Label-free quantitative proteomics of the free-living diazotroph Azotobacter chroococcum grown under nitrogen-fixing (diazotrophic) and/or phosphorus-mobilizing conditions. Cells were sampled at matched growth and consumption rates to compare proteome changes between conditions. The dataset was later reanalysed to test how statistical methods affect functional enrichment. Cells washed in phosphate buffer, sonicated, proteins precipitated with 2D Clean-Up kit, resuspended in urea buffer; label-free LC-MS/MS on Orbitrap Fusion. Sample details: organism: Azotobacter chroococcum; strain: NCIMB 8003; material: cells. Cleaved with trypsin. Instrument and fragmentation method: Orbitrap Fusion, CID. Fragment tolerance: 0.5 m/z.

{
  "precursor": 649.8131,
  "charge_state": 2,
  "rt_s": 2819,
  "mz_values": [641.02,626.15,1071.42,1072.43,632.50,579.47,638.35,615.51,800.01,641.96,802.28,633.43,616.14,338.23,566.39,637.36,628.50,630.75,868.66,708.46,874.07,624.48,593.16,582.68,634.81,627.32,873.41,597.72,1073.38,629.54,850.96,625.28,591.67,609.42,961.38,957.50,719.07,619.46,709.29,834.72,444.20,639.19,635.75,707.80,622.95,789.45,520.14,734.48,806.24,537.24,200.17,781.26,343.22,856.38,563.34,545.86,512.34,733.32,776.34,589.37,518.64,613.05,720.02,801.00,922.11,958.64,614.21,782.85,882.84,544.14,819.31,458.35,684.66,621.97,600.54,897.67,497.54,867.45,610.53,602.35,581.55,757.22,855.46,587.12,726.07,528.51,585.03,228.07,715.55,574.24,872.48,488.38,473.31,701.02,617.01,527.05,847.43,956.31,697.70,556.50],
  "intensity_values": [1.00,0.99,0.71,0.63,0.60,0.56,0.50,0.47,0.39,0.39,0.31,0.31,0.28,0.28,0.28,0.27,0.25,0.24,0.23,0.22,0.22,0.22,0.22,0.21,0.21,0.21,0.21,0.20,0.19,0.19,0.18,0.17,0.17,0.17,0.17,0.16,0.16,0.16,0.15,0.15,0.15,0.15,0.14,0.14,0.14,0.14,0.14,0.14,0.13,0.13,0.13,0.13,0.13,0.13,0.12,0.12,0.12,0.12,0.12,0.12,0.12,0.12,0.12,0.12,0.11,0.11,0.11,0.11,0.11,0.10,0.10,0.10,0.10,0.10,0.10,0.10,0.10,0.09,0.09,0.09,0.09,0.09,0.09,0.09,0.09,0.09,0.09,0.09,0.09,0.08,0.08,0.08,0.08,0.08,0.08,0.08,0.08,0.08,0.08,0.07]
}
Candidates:
1. NIDTM(+15.99)AADIYR: 0.99
Molecular formula: C54H87N15O20S
Calculated mass: 1297.5973 Da
Error: +11.1 ppm
Matched intensity: 19%
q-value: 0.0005
Peak assignments:
  200.17 a2
  338.23 y2
  343.22 b3
  444.20 b4
  566.39 y4
  574.24 b5-NH3
  637.36 y5
  641.02 precursor-H2O(2+)
  708.46 y6
  733.32 b7
  855.46 y7
  956.31 y8
  961.38 b9
  1071.42 y9